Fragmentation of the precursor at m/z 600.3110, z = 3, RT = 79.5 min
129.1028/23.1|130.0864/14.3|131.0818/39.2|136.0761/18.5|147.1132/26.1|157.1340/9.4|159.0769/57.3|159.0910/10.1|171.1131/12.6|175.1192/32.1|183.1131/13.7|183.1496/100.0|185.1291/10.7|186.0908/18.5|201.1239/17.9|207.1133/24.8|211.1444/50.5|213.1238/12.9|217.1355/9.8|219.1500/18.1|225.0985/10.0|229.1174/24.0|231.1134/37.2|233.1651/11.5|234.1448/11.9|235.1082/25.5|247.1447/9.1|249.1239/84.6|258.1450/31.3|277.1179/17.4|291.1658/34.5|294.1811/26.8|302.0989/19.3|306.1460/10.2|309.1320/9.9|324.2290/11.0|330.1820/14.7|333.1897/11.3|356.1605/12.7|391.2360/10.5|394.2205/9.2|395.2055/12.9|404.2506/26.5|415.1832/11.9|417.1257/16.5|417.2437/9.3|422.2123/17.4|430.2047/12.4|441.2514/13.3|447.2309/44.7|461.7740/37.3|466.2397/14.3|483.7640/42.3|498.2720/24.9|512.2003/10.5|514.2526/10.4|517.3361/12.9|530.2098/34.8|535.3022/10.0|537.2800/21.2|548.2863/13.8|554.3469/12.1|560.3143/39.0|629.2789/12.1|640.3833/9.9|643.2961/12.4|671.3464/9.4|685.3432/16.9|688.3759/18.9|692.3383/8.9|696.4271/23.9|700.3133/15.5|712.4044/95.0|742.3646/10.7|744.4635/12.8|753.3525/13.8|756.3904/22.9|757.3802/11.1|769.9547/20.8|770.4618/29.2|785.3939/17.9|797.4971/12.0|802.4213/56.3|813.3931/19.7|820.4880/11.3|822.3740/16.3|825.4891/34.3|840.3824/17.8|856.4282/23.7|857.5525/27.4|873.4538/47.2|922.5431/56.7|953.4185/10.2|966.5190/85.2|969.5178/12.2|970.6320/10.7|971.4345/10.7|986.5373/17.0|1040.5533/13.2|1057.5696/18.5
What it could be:
1) IDADDLVALANQLNSAR: very likely, 90%
Modifications: none | Monoisotopic mass: 1797.9221 Da | Error: -6.1 ppm | Measured neutral mass: 1797.911 Da
Identified fragments: y1 +R = 175.1192, y3 +SA = 333.1897, y4 +N = 447.2309, y5 +L = 560.3143, y6 +Q = 688.3759, y7 +N = 802.4213, y8 +A = 873.4538, y9 +L = 986.5373, y10 +A = 1057.5696, b2 +ID = 229.1174, b4 +AD = 415.1832, b5 +D = 530.2098, b6 +L = 643.2961, b7 +V = 742.3646, b8 +A = 813.3931, y4-NH3 = 430.2047, y6-NH3 = 671.3464, y7-NH3 = 785.3939, y8-NH3 = 856.4282, y9-NH3 = 969.5178, y10-NH3 = 1040.5533, b5-H2O = 512.2003, a2 = 201.1239, int(DAD) = 302.0989, int(DADD) = 417.1257
Another precursor seems to contribute: SAVFLGNHIIQVLLGSK (3+), giving y1 = 147.1132, b2 = 159.0769, y2 = 234.1448, b3 = 258.1450, y3 = 291.1658, y4 = 404.2506, y5 = 517.3361, y7 = 744.4635, y8 = 857.5525, y9 = 970.6320

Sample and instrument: Enzyme: trypsin. Tandem mass spectra were obtained by HCD.